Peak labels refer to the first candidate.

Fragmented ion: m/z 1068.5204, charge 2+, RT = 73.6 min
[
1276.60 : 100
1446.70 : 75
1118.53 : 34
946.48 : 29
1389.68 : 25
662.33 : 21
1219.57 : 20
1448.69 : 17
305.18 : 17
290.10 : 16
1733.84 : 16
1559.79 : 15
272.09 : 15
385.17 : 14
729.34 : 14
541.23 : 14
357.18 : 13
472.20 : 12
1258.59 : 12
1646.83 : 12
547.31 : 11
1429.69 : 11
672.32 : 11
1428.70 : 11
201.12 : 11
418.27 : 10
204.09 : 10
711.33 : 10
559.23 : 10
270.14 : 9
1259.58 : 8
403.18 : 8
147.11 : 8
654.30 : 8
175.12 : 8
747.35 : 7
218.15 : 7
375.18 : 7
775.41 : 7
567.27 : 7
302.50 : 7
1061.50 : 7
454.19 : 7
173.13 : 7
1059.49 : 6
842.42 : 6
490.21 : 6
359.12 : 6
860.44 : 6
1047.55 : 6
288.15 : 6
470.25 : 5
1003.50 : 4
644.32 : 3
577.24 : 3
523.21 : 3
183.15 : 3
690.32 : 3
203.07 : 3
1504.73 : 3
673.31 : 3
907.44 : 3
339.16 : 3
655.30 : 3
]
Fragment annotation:
147.11,y1 +K
218.15,y2 +A
305.18,y3 +S
418.27,y4 +L
547.31,y5 +E
662.33,y6 +D
775.41,y7 +I
946.48,y9 +GN
1061.50,y10 +D
1118.53,y11 +G
1219.57,y12 +T
1276.60,y13 +G
1389.68,y14 +L
1446.70,y15 +G
1559.79,y16 +L
1646.83,y17 +S
1733.84,y18 +S
203.07,b2 +SD
290.10,b3 +S
403.18,b4 +I
490.21,b5 +S
577.24,b6 +S
690.32,b7 +L
747.35,b8 +G
860.44,b9 +L
201.12,y2-NH3
288.15,y3-NH3
644.32,y6-H2O
1258.59,y13-H2O
1259.58,y13-NH3
1428.70,y15-H2O
272.09,b3-H2O
385.17,b4-H2O
472.20,b5-H2O
559.23,b6-H2O
672.32,b7-H2O
729.34,b8-H2O
842.42,b9-H2O
375.18,a4
Possible identities:
  SDSISSLGLGTGDGNIDELSAK | very strong
PTMs: none | Monoisotopic mass: 2135.0230 Da | Error: +1.5 ppm | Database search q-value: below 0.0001 | Taxon: Nasonia vitripennis | Precursor neutral mass: 2135.026 Da | Order not fixed by the main ion series: S1-D2, G14-N15

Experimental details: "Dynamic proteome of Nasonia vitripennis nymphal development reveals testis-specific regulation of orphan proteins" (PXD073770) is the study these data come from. The material is from Nasonia vitripennis. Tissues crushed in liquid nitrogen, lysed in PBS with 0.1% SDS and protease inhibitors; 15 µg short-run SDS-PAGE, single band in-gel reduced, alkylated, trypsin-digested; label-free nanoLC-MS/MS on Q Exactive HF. Digestion was done with trypsin. Instrument: Q Exactive HF.